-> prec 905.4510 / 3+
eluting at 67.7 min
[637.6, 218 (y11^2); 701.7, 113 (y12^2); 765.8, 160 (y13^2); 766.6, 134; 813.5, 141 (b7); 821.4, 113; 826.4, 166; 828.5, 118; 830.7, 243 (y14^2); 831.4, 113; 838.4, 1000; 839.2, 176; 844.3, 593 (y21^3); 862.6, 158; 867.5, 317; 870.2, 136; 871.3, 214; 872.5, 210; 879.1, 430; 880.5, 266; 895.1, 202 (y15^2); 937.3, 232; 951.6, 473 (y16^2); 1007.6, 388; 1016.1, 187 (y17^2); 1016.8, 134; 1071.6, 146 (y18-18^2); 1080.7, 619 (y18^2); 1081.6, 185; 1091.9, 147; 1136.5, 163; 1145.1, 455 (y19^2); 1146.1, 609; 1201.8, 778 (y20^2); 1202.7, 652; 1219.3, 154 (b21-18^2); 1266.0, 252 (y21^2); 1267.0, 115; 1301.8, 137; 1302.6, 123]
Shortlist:
#1 IAQLEEELEEEQGNTELIN(deam)DRLK | low, 55%
#2 IAQLEEELEEEQGN(deam)TELINDRLK | very low, 25%
#3 IAQLEEELEEEQ(deam)GNTELINDRLK | very low, 5%
These differ only in where the modification sits.
Precursor neutral mass: 2713.331 Da

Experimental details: The protein sample was treated with trypsin for digestion. Which fragmentation method? CID. Fragment m/z values are accurate only to about 0.5.